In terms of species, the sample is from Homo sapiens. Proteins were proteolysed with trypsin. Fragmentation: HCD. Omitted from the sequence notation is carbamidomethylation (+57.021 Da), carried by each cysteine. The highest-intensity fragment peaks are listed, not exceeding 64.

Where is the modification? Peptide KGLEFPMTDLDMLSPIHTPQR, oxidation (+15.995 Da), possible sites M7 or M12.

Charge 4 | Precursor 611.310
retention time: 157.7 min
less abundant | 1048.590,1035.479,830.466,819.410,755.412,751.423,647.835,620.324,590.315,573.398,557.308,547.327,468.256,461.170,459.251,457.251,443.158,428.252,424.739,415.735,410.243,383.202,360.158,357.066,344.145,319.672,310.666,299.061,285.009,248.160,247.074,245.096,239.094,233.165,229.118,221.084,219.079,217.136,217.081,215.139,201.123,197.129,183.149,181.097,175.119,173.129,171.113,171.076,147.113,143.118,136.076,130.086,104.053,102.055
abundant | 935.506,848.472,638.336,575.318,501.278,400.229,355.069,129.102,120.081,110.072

The site is M7, and the peptide is written KGLEFPM[Oxidation]TDLDMLSPIHTPQR. A fit to y11++ at 647.835, b7 at 819.410 and b9 at 1035.479 is obtained with M7 and not with M12.

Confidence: confident
Interpreted peaks: b5 575.32, y7 848.47, y5 638.34, Imm-F 120.08, y8 935.51, y4 501.28, y3 400.23, Imm-H 110.07, y1 175.12, y7++ 424.74, internal LS 201.12, y8++ 468.26, internal DM 247.07, y5-H2O++ 310.67, internal DM-CO 219.08, b5-H2O 557.31, y5++ 319.67, internal DL 229.12, b4 428.25, internal PM[Oxidation]TD 461.17, y6 751.42, internal PM[Oxidation] 245.10, y9 1048.59, internal LDM 360.16, a5 547.33, b7 819.41, y8-H2O++ 459.25, Imm-M 104.05, internal GL-CO 143.12, y5-H2O 620.32, internal DLD 344.15, internal GL 171.11, b9 1035.48, internal TD 217.08, y7-H2O++ 415.74, internal LS-CO 173.13, y11++ 647.84, Imm-E 102.06, y7-H2O 830.47, b7-CH4SO 755.41, y3-NH3 383.20, y10++ 590.32, b4-H2O 410.24